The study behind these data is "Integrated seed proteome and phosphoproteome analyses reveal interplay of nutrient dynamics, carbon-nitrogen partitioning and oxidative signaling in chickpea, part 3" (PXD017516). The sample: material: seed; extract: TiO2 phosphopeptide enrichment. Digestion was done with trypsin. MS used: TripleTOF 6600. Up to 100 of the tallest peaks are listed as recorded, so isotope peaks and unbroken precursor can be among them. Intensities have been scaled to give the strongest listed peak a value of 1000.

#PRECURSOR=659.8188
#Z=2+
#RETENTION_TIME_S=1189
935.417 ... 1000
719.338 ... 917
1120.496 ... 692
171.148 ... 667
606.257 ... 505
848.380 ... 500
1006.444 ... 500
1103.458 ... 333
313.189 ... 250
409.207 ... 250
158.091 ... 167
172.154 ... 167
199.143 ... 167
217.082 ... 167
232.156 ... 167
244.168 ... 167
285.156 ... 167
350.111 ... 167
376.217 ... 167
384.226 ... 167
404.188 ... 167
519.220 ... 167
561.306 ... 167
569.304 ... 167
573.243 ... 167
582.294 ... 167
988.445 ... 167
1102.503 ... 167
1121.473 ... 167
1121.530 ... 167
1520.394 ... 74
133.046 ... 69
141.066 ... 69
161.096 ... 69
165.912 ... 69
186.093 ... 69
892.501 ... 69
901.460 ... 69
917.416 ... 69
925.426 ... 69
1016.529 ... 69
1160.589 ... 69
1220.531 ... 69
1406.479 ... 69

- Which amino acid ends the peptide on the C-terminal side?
  The residue is lysine (K).

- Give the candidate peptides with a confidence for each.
  VVNASEISDC[Carbamidomethyl]PK (99%)

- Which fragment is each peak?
  y(8) at 935.42, y(6) at 719.34, y(10) at 1120.50, a(2) at 171.15, y(5) at 606.26, y(7) at 848.38, y(9) at 1006.44, y(10)-NH3 at 1103.46, b(3) at 313.19, b(2) at 199.14, int(SE) at 217.08, y(2) at 244.17, int(VNA) at 285.16, b(4) at 384.23, y(4) at 519.22, b(6)-H2O at 582.29, y(9)-H2O at 988.45, y(10)-H2O at 1102.50, y(8)-H2O at 917.42

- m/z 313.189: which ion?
  Assignment for m/z 313.189: b(3), i.e. the first 3 residues (VVN), charge 1+.

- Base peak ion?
  m/z 935.417, ion y(8), the last 8 residues (SEISDCPK), charge 1+.